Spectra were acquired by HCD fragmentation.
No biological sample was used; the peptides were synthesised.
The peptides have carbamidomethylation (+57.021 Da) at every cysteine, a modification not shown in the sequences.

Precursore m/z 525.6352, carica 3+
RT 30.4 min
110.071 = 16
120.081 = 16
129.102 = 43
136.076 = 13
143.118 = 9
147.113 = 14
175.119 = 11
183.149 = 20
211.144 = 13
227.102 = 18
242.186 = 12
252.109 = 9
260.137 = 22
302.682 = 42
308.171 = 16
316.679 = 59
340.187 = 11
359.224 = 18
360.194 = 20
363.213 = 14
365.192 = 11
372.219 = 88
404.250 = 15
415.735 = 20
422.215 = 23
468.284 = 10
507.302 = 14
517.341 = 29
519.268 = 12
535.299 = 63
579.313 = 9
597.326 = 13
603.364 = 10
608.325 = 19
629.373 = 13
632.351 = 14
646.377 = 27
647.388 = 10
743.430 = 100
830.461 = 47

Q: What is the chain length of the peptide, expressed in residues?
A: 14 residues long.

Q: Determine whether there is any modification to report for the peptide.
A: No, there is none to report.

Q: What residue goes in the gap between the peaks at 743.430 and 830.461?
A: A residue mass of 87.032, that of serine (S), matches the observed gap of 87.031.

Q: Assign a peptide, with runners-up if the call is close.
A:
- GLHNLPLSPELKEK (99%)

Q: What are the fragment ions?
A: 147.113 (y1), 404.250 (y3), 646.377 (y5), 743.430 (y6), 372.219 (y6²⁺), 830.461 (y7), 415.735 (y7²⁺), 308.171 (b3), 422.215 (b4), 535.299 (b5), 632.351 (b6), 316.679 (b6²⁺), 129.102 (y1-H2O), 363.213 (y6-H2O²⁺), 143.118 (a2), 507.302 (a5), 183.149 (LP-CO internal), 211.144 (LP internal), 227.102 (PE internal), 242.186 (LK internal), 252.109 (HN internal), 340.187 (PEL internal), 365.192 (LHN internal), 468.284 (PELK internal), 597.326 (PELKE internal), 110.071 (immonium H)

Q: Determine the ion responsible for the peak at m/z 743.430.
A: m/z 743.430 = y6; the last 6 residues (PELKEK), charge 1+.

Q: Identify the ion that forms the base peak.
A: m/z 743.430 is y6: the last 6 residues (PELKEK), charge 1+.

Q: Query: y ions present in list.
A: y1, y3, y5, y6 and y7.

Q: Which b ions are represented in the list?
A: b3, b4, b5 and b6.